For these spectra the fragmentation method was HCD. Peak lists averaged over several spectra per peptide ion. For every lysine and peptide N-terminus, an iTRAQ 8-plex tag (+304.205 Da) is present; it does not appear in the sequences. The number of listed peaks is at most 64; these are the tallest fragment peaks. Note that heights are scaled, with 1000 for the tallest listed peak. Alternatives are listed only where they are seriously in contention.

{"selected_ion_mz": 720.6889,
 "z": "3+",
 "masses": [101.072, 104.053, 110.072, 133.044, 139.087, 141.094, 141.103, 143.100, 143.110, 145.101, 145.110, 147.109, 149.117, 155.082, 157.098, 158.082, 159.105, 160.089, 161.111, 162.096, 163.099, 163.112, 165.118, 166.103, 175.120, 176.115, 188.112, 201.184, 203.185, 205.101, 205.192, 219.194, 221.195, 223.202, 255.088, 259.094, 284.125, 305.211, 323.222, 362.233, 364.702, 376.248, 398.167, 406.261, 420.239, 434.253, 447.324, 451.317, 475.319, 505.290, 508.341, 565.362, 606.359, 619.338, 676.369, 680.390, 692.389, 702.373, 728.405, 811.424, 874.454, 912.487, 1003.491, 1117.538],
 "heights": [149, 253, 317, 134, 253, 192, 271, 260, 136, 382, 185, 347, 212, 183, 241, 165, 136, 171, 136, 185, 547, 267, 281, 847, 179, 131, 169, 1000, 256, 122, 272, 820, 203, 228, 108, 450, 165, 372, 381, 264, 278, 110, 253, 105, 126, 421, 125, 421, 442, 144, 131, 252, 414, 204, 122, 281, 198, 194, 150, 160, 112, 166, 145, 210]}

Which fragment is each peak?
451.32: y1
565.36: y2
680.39: y3
811.42: y4
434.25: b1
505.29: b2
619.34: b4
874.45: b7
1003.49: b8
1117.54: b9
702.37: b5-H2O
406.26: a1
104.05: Imm-M
305.21: cleaved tag

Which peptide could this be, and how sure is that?
EAGGTPGENMTMDNK 0.99

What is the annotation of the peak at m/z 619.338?
The signal at m/z 619.338 corresponds to b4, namely the first 4 residues (EAGG), charge 1+.

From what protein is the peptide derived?
Uncharacterized protein YdjY (ydjY, P76220), residues 104 to 118.

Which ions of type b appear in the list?
b1, b2, b4, b7, b8 and b9.

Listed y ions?
y1, y2, y3 and y4.